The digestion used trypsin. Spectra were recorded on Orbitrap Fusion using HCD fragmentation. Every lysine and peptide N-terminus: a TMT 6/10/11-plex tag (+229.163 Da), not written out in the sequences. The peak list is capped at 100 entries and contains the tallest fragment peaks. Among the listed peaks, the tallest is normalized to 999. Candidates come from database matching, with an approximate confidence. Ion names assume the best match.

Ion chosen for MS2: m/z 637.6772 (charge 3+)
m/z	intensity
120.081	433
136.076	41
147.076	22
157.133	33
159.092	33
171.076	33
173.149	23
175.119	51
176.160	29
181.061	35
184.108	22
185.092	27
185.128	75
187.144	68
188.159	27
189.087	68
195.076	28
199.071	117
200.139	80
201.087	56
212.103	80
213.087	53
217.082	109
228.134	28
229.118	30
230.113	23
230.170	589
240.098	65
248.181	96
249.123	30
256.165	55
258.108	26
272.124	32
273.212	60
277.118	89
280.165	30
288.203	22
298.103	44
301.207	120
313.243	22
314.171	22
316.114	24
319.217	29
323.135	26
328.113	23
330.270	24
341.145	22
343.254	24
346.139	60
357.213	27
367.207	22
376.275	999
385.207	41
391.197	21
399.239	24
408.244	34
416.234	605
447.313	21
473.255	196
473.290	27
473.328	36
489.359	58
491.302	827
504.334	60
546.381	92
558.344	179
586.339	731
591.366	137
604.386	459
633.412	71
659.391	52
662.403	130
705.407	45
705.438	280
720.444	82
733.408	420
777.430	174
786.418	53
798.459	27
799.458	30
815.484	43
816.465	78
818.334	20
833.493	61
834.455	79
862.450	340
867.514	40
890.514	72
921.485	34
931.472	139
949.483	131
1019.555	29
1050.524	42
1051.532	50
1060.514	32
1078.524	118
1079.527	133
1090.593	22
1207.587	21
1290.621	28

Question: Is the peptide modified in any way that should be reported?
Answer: No modification to report.

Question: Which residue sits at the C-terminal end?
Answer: It is lysine (K).

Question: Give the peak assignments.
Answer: 376.275 [y1], 491.302 [y2], 604.386 [y3], 705.438 [y4], 833.493 [y5], 301.207 [b1], 416.234 [b2], 473.255 [b3], 586.339 [b4], 733.408 [b5], 862.450 [b6], 949.483 [b7], 1078.524 [b8], 473.290 [y2-H2O], 815.484 [y5-H2O], 816.465 [y5-NH3], 408.244 [y5-H2O++], 931.472 [b7-H2O], 1060.514 [b8-H2O], 273.212 [a1], 558.344 [a4], 834.455 [a6], 921.485 [a7], 1050.524 [a8], 189.087 [int. ES-CO], 199.071 [int. ES-H2O], 212.103 [int. QT-H2O], 217.082 [int. ES], 229.118 [int. LD], 230.113 [int. QT], 240.098 [int. EQ-H2O], 249.123 [int. FE-CO], 258.108 [int. EQ], 277.118 [int. FE], 120.081 [F immonium], 230.170 [whole tag], 1051.532 [a8 M+1], 1079.527 [b8 M+1]

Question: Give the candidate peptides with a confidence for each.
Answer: ADGLFESEQTLDK 0.99